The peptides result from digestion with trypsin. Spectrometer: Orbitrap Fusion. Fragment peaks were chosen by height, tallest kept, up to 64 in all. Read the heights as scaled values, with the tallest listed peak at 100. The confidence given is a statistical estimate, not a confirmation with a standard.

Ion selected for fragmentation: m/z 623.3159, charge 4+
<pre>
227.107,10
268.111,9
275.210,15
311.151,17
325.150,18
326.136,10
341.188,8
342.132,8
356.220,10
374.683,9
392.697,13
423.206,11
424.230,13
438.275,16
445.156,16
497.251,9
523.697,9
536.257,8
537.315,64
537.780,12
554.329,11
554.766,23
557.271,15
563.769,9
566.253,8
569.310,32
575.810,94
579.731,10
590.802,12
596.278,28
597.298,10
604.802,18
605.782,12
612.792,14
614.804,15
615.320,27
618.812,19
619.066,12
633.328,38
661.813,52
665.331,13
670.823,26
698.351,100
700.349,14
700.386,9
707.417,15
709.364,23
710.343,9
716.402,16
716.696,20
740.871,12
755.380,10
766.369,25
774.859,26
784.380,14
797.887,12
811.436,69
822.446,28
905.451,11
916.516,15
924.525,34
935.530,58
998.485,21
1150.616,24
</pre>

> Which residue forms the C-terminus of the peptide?
The residue is lysine (K).

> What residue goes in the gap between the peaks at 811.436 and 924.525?
The residue mass of leucine or isoleucine (L/I) is 113.084, which matches the gap of 113.089.

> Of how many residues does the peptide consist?
The peptide has 21 residues.

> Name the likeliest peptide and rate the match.
* QVDPNKTLDDVDPELLEMYKK, 99%

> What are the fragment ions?
m/z 275.210: y2
m/z 325.150: b3-H2O
m/z 326.136: b3-NH3
m/z 342.132: internal DPE
m/z 356.220: internal ELL
m/z 423.206: internal MYK
m/z 438.275: y3
m/z 445.156: internal DDVD
m/z 497.251: b9-H2O++
m/z 537.780: y18++++
m/z 554.329: internal PNKTL
m/z 554.766: b10-H2O++
m/z 563.769: b10++
m/z 569.310: y4
m/z 575.810: y9++
m/z 604.802: b11-NH3++
m/z 618.812: p-H2O++++
m/z 619.066: p-NH3++++
m/z 633.328: y10++
m/z 661.813: b12-H2O++
m/z 665.331: b6-NH3
m/z 670.823: b12++
m/z 698.351: y5
m/z 710.343: b13-H2O++
m/z 716.696: y18+++
m/z 766.369: b7-NH3
m/z 774.859: b14-H2O++
m/z 797.887: y13++
m/z 811.436: y6
m/z 924.525: y7
m/z 1150.616: y9